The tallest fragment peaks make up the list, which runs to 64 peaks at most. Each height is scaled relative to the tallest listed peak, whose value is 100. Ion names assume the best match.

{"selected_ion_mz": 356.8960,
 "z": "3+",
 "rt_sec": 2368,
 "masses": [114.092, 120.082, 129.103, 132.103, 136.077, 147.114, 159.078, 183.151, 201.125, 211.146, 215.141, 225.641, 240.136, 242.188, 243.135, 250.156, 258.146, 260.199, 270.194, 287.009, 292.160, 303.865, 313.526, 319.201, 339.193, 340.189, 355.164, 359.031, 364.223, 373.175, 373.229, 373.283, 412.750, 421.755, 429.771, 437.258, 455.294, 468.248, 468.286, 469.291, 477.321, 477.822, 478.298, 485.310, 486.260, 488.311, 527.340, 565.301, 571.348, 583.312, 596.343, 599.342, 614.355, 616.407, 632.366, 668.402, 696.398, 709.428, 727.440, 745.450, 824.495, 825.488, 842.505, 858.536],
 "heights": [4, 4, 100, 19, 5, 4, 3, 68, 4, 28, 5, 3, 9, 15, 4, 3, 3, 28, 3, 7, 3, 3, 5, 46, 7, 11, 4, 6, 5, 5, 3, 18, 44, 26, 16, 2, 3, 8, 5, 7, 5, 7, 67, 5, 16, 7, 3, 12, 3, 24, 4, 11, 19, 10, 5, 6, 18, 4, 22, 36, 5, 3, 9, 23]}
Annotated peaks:
  132.103 y(1)+ +I
  260.199 y(2)+ +K
  373.283 y(3)+ +L
  488.311 y(4)+ +D
  616.407 y(5)+ +K
  745.450 y(6)+ +E
  373.229 y(6)++
  858.536 y(7)+ +L
  429.771 y(7)++
  478.298 y(8)++ +P
  319.201 y(8)+++
  211.146 b(2)+ +LP
  696.398 b(6)+
  469.291 b(8)++ +LK
  114.092 y(1)-H2O+
  242.188 y(2)-H2O+
  727.440 y(6)-H2O+
  364.223 y(6)-H2O++
  340.189 b(6)-NH3++
  183.151 a(2)+
  668.402 a(6)+
  215.141 int. LE-CO
  240.136 int. EK-H2O
  243.135 int. LE
  258.146 int. EK
  355.164 int. EKD-H2O
  373.175 int. EKD
  468.286 int. PLEK
  485.310 int. KDLK
  486.260 int. LEKD
  583.312 int. PLEKD
Matches: {"LPLEKDLKI": "very high"}
Chemical formula: C50H89N11O14 | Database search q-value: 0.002 | Protein: Dysferlin (DYSF, O75923) | Observed mass: 1067.666 Da | Order not fixed by the main ion series: none

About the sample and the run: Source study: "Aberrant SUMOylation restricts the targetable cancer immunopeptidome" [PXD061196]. The origin of the sample is Homo sapiens. There was no protease digestion in this experiment. Which instrument and fragmentation? Q Exactive and HCD.